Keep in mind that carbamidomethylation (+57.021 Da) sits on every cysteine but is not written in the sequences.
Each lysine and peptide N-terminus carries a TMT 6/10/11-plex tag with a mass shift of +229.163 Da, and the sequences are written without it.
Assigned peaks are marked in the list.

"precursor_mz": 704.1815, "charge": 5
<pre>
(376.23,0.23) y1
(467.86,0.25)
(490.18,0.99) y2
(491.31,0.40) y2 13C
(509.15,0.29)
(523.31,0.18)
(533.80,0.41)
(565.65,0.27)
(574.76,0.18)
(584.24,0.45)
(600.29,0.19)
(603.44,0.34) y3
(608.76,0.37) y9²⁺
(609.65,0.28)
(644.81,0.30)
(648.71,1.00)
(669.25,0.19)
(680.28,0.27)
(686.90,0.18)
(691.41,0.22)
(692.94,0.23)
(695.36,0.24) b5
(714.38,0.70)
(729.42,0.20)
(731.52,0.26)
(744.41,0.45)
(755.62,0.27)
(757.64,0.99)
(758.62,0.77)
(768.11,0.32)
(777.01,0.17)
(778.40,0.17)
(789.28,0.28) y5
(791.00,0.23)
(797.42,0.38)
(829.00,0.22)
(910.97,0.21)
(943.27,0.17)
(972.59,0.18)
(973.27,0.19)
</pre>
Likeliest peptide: TVPPAVTGITFLSGGQSEEEASINLN(+0.98)AINK (prob. 45%) / TVPPAVTGITFLSGGQSEEEASIN(+0.98)LNAINK (prob. 15%) / TVPPAVTGITFLSGGQSEEEASINLNAIN(+0.98)K (prob. 10%) / other (prob. 30%)
The doubt is over which residue is modified.

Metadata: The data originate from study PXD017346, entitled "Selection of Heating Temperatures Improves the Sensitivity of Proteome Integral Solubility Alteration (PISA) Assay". The sample derives from Homo sapiens. Conditions of this sample: material: cell line lysate. Digest: trypsin. Spectra were acquired by CID fragmentation; the instrument was Orbitrap Fusion. Expect fragment mass errors of up to 0.5 m/z.